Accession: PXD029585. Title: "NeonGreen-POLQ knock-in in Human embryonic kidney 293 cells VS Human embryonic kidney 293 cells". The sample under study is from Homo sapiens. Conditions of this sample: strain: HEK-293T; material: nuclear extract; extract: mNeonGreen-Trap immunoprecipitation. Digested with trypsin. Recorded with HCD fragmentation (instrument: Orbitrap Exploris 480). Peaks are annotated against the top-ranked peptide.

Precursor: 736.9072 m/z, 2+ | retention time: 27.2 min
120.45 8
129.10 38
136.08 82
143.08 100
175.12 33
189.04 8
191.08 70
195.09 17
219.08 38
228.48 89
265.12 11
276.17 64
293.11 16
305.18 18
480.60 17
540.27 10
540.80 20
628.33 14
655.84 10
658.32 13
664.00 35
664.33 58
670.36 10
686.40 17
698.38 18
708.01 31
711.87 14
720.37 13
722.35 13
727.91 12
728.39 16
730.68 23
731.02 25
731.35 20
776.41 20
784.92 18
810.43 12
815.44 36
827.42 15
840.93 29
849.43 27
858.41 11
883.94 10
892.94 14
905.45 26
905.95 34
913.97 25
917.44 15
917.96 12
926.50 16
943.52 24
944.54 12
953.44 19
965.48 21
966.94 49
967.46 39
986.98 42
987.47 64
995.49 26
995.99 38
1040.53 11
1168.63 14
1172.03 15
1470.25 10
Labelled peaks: 305.18 y(3) +SAK, 698.38 b(6), 827.42 b(7) +E, 926.50 b(8) +V, 1040.53 b(9) +N, 1168.63 b(10) +K, 628.33 b(11)^2+ +S, 129.10 y(1)-H2O, 727.91 precursor-H2O^2+, 728.39 precursor-NH3^2+
Leading candidate: LRAELDEVNKSAK
How sure: 90%
Alternative assignments: none
Modifications: none; Monoisotopic mass: 1471.7995 Da; Error: +0.3 ppm; Cleavages seen: 6 of 12; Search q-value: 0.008; Organism: Homo sapiens; Order not fixed by the main ion series: L1-D6, A12-K13